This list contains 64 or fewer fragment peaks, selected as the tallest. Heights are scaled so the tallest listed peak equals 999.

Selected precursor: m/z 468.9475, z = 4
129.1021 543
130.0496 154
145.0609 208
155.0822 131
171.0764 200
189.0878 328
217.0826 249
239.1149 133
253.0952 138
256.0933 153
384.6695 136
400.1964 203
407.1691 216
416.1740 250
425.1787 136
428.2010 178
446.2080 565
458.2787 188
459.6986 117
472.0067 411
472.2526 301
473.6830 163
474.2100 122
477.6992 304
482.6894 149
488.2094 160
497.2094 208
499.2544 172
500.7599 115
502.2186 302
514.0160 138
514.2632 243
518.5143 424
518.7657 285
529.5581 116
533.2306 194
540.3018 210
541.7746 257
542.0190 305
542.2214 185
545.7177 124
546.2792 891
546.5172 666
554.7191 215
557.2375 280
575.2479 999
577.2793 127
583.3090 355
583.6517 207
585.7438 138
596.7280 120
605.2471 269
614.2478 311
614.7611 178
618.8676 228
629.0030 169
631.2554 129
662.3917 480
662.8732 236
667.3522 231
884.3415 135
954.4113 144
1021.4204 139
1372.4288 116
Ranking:
1. KMADEAGSEADHEGTHST	confident, 99%
Mods: none
Molecular formula: C73H113N23O33S
Theoretical neutral mass: 1871.7592 Da
Precursor mass error: +0.9 ppm
Explained intensity: 29%
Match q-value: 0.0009
From protein: Fibrinogen alpha chain (FGA, P02671)
Protein's organism: Homo sapiens
Observed mass: 1871.761 Da
Order not fixed by the main ion series: K1-D4, A10-D11, G14-T18
Peak assignments: y5+ 502.22 | y6+ 631.26 | y7++ 384.67 | y9+ 954.41 | y9++ 477.70 | y10++ 542.22 | y11++ 585.74 | y12++ 614.25 | b4+ 446.21 | b5+ 575.25 | y2-H2O+ 189.09 | y10-H2O++ 533.23 | y12-H2O++ 605.25 | b4-H2O+ 428.20 | b5-H2O+ 557.24 | internal-HEGT 425.18

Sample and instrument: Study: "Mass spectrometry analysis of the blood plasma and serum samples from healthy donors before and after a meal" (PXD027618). organism=Homo sapiens. Healthy donors gave serum before a meal and 3, 5, 7 and 9 h after a meal to follow how microbiota-derived (non-human) peptides in the bloodstream change over time after food intake. Serum peptidomes were searched against a combined human and human-microbiota protein database. Sample conditions: material: blood serum; clinical group: healthy; extract: endogenous peptides (below 10 kDa ultrafiltrate, C18 desalted). Sample preparation did not include digestion with a protease. Note that the instrument was Q Exactive HF.